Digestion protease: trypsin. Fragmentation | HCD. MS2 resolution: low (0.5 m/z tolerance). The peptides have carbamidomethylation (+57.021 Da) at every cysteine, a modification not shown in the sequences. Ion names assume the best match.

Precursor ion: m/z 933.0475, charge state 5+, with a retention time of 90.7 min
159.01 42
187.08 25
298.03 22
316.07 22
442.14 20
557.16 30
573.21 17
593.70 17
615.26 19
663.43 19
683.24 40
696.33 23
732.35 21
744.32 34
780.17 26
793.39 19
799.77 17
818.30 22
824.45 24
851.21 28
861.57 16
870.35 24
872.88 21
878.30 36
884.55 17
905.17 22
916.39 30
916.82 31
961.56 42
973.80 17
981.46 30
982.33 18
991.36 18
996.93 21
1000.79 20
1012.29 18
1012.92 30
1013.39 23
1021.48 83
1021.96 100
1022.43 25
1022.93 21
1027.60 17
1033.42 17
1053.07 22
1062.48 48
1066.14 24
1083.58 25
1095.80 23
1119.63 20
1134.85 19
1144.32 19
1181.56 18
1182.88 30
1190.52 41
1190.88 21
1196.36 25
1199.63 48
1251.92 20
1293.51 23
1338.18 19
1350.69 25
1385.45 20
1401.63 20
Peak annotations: 696.33: y5, 824.45: y6 +Q, 961.56: y7 +H, 1062.48: y8 +T, 1199.63: y9 +H, 1385.45: y10 +W, 872.88: y13^2 +EET, 916.82: y14^2 +S, 1021.48: y16^2 +PL, 615.26: b5, 1181.56: y9-H2O, 159.01: imm. W
Proposed sequence: GLWEEVAPTLPDSHFDGILYDTYPLSEETWHTHQFNFIR (prob. 90%)
PTMs: none
Chemical formula: C217H302N52O64
Error: +0.8 ppm
Matched intensity: 25%
Observed mass: 4660.201 Da
Order taken from the database: G1-E5, V6-Y23, P24-L25, E27-T29, F35-R39